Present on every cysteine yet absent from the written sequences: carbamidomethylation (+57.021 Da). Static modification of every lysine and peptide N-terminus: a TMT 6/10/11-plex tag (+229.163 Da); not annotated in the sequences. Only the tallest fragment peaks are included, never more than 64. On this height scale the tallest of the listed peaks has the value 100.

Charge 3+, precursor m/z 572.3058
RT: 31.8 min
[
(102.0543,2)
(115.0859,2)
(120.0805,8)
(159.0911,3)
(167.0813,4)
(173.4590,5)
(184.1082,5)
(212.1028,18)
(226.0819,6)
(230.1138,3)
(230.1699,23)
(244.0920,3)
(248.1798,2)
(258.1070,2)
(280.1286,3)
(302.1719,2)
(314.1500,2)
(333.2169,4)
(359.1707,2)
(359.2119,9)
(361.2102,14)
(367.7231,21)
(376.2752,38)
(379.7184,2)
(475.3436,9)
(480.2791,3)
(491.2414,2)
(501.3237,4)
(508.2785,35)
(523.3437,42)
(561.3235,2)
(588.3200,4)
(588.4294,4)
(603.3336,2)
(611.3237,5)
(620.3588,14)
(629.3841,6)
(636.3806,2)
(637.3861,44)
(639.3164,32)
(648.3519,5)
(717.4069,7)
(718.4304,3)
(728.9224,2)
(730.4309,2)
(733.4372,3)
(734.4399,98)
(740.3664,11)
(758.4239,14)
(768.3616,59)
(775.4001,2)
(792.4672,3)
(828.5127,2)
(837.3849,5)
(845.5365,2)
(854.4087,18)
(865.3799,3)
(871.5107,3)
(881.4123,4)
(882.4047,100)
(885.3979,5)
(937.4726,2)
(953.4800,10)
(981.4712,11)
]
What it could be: {"MFMENVPNFK": "99%"}
Modified residues: only the fixed ones
Elemental formula: C73[13C]8H125N15[15N]2O19S2
Calculated mass: 1713.8988 Da
Precursor error: -1.9 ppm
Matched intensity: 84%
Neutral mass: 1713.896 Da
Assignments:
[
(102.0543,2) "imm(E)"
(115.0859,2) "?"
(120.0805,8) "imm(F)"
(159.0911,3) "?"
(167.0813,4) "?"
(173.4590,5) "?"
(184.1082,5) "internal PN-28"
(212.1028,18) "internal PN"
(226.0819,6) "internal EN-18"
(230.1138,3) "?"
(230.1699,23) "tag ion"
(244.0920,3) "internal EN"
(248.1798,2) "?"
(258.1070,2) "?"
(280.1286,3) "?"
(302.1719,2) "?"
(314.1500,2) "?"
(333.2169,4) "a1"
(359.1707,2) "internal PNF"
(359.2119,9) "y4-17(2+)"
(361.2102,14) "b1"
(367.7231,21) "y4(2+)"
(376.2752,38) "y1"
(379.7184,2) "?"
(475.3436,9) "?"
(480.2791,3) "a2"
(491.2414,2) "?"
(501.3237,4) "?"
(508.2785,35) "b2"
(523.3437,42) "y2"
(561.3235,2) "?"
(588.3200,4) "?"
(588.4294,4) "?"
(603.3336,2) "?"
(611.3237,5) "a3"
(620.3588,14) "y3-17"
(629.3841,6) "?"
(636.3806,2) "?"
(637.3861,44) "y3"
(639.3164,32) "b3"
(648.3519,5) "?"
(717.4069,7) "y4-17"
(718.4304,3) "?"
(728.9224,2) "?"
(730.4309,2) "?"
(733.4372,3) "?"
(734.4399,98) "y4"
(740.3664,11) "a4"
(758.4239,14) "?"
(768.3616,59) "b4"
(775.4001,2) "?"
(792.4672,3) "?"
(828.5127,2) "?"
(837.3849,5) "?"
(845.5365,2) "?"
(854.4087,18) "a5"
(865.3799,3) "b5-17"
(871.5107,3) "?"
(881.4123,4) "?"
(882.4047,100) "b5"
(885.3979,5) "?"
(937.4726,2) "?"
(953.4800,10) "a6"
(981.4712,11) "b6"
]
Probable second peptide in the scan: LSAQELQELVK, charge 3, m/z 572.68; its peaks: 475.3436 y2; 501.3237 b3; 588.4294 y3; 629.3841 b4; 758.4239 b5; 871.5107 b6

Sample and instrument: Sample from Arabidopsis thaliana. The sample: material: seedling. Digestion enzyme: trypsin. MS2 spectra: HCD, acquired on Q Exactive.